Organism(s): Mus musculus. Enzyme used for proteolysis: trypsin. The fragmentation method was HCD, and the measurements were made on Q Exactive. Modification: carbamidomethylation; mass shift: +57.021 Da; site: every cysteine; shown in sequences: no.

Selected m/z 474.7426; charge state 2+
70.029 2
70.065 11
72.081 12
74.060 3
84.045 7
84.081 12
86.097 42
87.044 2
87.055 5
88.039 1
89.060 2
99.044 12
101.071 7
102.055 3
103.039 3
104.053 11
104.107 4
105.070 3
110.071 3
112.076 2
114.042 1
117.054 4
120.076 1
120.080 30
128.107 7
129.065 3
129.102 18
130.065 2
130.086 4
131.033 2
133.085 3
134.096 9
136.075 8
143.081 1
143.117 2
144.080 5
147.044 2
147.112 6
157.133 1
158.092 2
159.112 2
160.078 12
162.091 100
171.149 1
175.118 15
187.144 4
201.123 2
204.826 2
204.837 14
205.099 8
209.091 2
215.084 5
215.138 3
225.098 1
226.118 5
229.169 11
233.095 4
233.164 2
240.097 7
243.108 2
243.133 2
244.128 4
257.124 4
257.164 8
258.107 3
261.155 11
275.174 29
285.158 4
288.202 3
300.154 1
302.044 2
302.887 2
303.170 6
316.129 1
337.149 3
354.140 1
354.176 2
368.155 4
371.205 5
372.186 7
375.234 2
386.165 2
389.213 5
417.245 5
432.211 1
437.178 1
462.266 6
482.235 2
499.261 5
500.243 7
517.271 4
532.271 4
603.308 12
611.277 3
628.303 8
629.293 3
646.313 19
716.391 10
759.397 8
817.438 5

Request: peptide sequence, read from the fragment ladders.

The 2+ precursor at m/z 474.7426 corresponds to a neutral mass of 947.471 Da.

y series read C-terminus first; origin at water plus a proton (19.018):
y1 147.112: +128.094 = K
y2 261.155: +114.043 = N
y3 389.213: +128.058 = Q
y4 517.271: +128.058 = Q
y5 646.313: +129.042 = E
y6 759.397: +113.084 = L/I
Gap from the last y ion to MH+: 189.08 = F with the terminal +42.01

From a start of one proton (1.007), the b ions read from the N-terminal end:
b? 303.170: +302.163 = residues not identified by this step
b? 432.211: +129.041 = E

We match the spectrum to [Acetyl]-FLEQQNK, calculated mass 947.471 Da. The steps do not tell L from I, so the letters chosen there are not shown by the ladders.

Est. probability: 85%
Matched peaks: 84.045 is immonium E-H2O | 84.081 is immonium K-NH3 | 86.097 is immonium L/I | 87.055 is immonium N | 101.071 is immonium Q | 102.055 is immonium E | 120.080 is immonium F | 129.102 is y1-H2O+ | 130.086 is y1-NH3+ | 147.112 is y1+ | 162.091 is a1+ | 215.138 is int(LE-CO) | 240.097 is int(EQ-H2O) | 243.108 is int(QN) | 243.133 is int(LE) | 244.128 is y2-NH3+ | 257.124 is int(QQ) | 258.107 is int(EQ) | 261.155 is y2+ | 275.174 is a2+ | 285.158 is b2-H2O+ | 303.170 is b2+ | 368.155 is int(EQQ-H2O) | 371.205 is y3-H2O+ | 372.186 is y3-NH3+ | 386.165 is int(EQQ) | 389.213 is y3+ | 432.211 is b3+ | 499.261 is y4-H2O+ | 500.243 is y4-NH3+ | 517.271 is y4+ | 628.303 is y5-H2O+ | 629.293 is y5-NH3+ | 646.313 is y5+ | 759.397 is y6+